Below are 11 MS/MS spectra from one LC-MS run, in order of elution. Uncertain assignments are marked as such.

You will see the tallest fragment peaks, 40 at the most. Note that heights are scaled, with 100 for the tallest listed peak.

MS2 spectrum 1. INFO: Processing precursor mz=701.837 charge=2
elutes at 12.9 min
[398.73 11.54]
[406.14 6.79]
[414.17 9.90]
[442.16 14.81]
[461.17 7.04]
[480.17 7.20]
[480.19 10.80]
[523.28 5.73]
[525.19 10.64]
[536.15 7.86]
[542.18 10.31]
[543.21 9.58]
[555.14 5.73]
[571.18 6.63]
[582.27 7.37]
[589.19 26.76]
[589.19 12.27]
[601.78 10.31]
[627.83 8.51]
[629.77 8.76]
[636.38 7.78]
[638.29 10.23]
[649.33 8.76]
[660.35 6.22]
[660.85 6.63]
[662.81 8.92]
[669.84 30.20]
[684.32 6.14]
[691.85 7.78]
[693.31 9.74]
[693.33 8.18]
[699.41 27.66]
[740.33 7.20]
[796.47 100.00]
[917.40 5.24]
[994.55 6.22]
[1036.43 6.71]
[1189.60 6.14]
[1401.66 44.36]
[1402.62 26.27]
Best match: ETDNM[+15.9949]PPLSQVR, probability 0.60; or none of these, probability 0.40
Annotation:
ion	m/z
y6+	699.41
y7+	796.47
y7++	398.73
b4-H2O+	442.16
b5-H2O+	589.19
p-CH4SO++	669.84
p-NH3++	693.33
internal PPLSQ	523.28

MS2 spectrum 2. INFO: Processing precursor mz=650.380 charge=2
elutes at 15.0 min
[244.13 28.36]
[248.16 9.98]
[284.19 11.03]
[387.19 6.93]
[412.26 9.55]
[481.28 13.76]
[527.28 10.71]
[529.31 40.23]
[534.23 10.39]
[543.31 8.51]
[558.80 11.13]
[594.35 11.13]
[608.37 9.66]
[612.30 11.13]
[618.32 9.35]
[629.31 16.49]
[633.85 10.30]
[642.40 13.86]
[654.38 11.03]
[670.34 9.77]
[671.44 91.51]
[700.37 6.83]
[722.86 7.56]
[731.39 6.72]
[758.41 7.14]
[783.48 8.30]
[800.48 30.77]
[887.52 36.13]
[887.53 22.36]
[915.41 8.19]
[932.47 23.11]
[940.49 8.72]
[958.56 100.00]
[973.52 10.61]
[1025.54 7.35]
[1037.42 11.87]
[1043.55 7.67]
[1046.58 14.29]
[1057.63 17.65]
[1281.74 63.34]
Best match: EIVASEPSVLKK, probability 0.99
PTMs: none | Bond coverage: 6 of 11
Annotation:
ion	m/z
y6+	671.44
y7+	800.48
y8+	887.52
y9+	958.56
y10+	1057.63
y10++	529.31
b6+	629.31
b10+	1025.54
internal VASE	387.19

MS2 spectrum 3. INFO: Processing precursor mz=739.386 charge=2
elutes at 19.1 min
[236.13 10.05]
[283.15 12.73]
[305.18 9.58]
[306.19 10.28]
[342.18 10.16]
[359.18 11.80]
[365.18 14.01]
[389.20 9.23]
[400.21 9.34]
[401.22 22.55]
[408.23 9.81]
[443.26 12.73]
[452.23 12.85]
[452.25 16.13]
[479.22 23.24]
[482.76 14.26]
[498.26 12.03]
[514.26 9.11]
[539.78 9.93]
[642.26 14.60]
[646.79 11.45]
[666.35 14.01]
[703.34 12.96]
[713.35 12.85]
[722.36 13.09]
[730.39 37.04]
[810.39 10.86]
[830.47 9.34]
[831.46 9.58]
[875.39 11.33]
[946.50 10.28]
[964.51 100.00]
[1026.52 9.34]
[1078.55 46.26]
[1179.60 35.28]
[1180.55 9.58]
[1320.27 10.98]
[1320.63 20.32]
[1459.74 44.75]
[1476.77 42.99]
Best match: QAVTNPTNTVFGTK, probability 0.90
PTMs: none | Bond coverage: 5 of 13
Annotation:
ion	m/z
y3+	305.18
y4+	452.25
y9+	964.51
y9++	482.76
y10+	1078.55
y10++	539.78
y11+	1179.60
b4+	400.21
b5+	514.26
b10+	1026.52
y9-H2O+	946.50
y13-H2O++	666.35
p-H2O++	730.39

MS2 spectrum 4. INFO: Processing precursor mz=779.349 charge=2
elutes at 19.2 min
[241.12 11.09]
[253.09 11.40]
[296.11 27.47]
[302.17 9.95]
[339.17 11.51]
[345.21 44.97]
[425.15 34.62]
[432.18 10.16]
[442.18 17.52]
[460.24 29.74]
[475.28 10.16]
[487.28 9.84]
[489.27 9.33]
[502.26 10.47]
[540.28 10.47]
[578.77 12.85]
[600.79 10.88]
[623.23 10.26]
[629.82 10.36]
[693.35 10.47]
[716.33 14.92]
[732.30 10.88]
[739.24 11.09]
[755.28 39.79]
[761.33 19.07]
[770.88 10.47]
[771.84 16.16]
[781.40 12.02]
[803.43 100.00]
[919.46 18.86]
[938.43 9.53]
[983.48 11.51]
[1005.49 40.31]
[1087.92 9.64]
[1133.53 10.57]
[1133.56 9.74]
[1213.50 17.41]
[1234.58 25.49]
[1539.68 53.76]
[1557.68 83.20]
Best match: C[+57.0215]YTQSDPVFDPTK, probability 0.99
PTMs: carbamidomethylation on C1 | Bond coverage: 6 of 12
Annotation:
ion	m/z
y3+	345.21
y4+	460.24
y7+	803.43
y9+	1005.49
y10+	1133.53
y11+	1234.58
b3+	425.15
b6+	755.28
b10+	1213.50
a2+	296.11

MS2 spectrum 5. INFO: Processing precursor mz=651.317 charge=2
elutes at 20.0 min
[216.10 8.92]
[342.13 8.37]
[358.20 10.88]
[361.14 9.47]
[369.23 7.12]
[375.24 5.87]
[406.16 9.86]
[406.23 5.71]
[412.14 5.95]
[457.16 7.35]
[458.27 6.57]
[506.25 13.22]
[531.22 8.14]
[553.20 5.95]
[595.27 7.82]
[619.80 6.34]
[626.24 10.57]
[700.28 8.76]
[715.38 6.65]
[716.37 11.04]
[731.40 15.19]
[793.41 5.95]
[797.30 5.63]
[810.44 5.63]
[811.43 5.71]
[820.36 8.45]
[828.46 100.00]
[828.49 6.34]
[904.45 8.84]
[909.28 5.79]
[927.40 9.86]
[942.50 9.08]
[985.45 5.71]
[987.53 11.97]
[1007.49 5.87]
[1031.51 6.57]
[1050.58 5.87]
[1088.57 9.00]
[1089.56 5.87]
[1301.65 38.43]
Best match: EETNPENLLSR, probability 0.99
PTMs: none | Bond coverage: 5 of 10
Annotation:
ion	m/z
y3+	375.24
y6+	731.40
y7+	828.46
y8+	942.50
b6+	700.28
b8+	927.40
y3-NH3+	358.20
y7-H2O+	810.44
y7-NH3+	811.43
y7-NH3++	406.23
b3-H2O+	342.13
b4-NH3+	457.16
b7-NH3+	797.30

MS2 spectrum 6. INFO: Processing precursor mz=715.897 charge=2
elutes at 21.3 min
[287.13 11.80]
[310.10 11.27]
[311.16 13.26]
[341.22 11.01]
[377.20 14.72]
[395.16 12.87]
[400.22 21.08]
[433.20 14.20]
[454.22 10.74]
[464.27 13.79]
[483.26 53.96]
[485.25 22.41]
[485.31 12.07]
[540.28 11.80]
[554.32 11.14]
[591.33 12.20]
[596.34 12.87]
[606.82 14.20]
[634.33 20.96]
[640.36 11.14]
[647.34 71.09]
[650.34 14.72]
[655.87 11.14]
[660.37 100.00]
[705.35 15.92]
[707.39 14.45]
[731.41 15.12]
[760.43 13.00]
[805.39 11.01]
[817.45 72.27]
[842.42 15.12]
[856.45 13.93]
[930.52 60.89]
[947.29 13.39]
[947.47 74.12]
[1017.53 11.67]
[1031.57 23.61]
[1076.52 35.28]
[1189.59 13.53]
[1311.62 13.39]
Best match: ISQATLGIGNVETK, probability 0.90
PTMs: none | Bond coverage: 6 of 13
Annotation:
ion	m/z
y3+	377.20
y6+	647.34
y7+	760.43
y8+	817.45
y9+	930.52
y10+	1031.57
b4+	400.22
y12-H2O++	606.82
y13-H2O++	650.34
b5-H2O+	483.26
b6-H2O+	596.34
p-NH3++	707.39
internal SQA	287.13
internal LGIG	341.22

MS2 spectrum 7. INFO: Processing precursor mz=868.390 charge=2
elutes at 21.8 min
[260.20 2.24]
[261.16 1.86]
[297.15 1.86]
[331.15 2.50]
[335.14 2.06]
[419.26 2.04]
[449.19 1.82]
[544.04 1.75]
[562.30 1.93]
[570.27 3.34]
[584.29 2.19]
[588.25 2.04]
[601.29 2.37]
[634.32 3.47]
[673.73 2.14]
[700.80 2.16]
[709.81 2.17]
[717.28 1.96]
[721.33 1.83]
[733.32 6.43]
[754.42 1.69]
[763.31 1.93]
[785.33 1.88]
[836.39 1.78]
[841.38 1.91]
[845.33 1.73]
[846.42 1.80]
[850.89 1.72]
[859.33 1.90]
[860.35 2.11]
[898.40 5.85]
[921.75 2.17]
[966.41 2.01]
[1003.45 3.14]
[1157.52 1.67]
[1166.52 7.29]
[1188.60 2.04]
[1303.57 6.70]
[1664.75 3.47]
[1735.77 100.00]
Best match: AFVDHYYSTFDTNR, probability 0.90
PTMs: none | Bond coverage: 5 of 13
Annotation:
ion	m/z
y8+	1003.45
y9+	1166.52
y10+	1303.57
y11++	709.81
y13+	1664.75
b5+	570.27
b6+	733.32
y11-H2O++	700.80
p+	1735.77

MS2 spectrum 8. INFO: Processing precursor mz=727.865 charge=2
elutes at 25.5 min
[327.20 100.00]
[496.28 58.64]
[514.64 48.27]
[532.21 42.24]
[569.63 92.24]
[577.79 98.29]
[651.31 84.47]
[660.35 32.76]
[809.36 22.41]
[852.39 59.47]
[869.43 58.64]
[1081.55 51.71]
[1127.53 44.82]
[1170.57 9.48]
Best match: AAAATTVAFNAGDFK, probability 0.60; or none of these, probability 0.40
Annotation:
ion	m/z
y6+	651.31
y8+	869.43
y11+	1170.57
y8-NH3+	852.39

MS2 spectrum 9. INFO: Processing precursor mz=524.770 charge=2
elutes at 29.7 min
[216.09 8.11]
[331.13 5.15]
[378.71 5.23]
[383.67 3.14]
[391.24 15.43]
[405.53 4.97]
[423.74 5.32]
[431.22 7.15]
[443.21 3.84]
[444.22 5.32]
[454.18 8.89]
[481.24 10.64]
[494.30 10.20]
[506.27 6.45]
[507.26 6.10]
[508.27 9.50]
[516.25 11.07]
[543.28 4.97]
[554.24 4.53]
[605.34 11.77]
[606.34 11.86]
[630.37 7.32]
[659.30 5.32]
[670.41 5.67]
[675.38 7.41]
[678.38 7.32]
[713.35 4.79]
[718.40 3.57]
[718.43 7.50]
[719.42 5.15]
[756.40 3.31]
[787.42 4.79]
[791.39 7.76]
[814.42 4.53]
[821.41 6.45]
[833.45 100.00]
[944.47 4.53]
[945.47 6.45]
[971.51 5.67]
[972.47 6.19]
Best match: SQDLVDMLK, probability 0.98
PTMs: none | Bond coverage: 5 of 8
Annotation:
ion	m/z
y3+	391.24
y4+	506.27
y5+	605.34
y7+	833.45
b2+	216.09
b3+	331.13
b5+	543.28
y8-NH3+	944.47
p-NH3++	516.25

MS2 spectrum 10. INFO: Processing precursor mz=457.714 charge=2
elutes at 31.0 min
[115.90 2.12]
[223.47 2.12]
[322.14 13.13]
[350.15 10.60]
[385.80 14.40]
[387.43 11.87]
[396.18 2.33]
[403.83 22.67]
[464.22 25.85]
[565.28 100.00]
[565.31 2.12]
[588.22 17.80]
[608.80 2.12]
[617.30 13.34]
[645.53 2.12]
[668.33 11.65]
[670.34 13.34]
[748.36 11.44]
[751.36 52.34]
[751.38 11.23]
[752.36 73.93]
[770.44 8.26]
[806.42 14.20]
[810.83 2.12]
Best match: YWGSM[+15.9949]VR, probability 0.85; or none of these, probability 0.15
PTMs: oxidation on M5 | Bond coverage: 2 of 6
Annotation:
ion	m/z
y5+	565.28
y6+	751.36
b2+	350.15

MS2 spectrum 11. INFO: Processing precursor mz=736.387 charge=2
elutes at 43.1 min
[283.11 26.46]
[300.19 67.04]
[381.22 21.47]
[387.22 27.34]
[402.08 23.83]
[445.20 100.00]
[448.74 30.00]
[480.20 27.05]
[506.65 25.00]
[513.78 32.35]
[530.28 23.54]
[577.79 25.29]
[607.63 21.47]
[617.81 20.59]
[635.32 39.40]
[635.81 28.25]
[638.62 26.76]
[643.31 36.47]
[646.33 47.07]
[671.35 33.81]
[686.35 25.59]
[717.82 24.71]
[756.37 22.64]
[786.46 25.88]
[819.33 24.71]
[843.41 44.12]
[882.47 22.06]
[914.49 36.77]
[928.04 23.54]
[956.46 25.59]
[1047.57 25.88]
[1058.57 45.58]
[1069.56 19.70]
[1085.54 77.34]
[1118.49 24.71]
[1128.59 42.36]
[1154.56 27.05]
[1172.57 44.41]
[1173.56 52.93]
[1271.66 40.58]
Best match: SLEDIERELSPAI, probability 0.99
PTMs: none | Bond coverage: 7 of 12
Annotation:
ion	m/z
y3+	300.19
y4+	387.22
y8+	914.49
y11+	1271.66
b4+	445.20
b7+	843.41
b9+	1085.54
b10+	1172.57
b11++	635.32
y8-H2O++	448.74
b10-H2O+	1154.56
b10-H2O++	577.79
b10+ M+1	1173.56

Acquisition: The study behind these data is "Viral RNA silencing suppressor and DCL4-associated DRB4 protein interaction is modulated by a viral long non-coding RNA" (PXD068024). The origin of the sample is Nicotiana benthamiana. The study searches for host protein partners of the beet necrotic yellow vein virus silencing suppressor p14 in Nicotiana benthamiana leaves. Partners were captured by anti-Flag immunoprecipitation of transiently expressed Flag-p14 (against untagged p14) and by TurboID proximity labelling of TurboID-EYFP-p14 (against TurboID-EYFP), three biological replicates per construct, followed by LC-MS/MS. Agroinfiltrated leaves; biotin 200 µM for 6 h; RIPA lysis, desalting, streptavidin bead enrichment, on-bead trypsin digestion; nanoElute 2 with timsTOF Pro 2, DDA. Anti-Flag immunoprecipitation runs on Q Exactive Plus. The sample: material: leaf; treatment: TurboID-EYFP-p14 (bait); extract: streptavidin enrichment of biotinylated proteins; dose: 200 µM biotin; time: 40 h post-infiltration plus 6 h biotin; method: timsTOF Pro 2, DDA. The protease here was trypsin.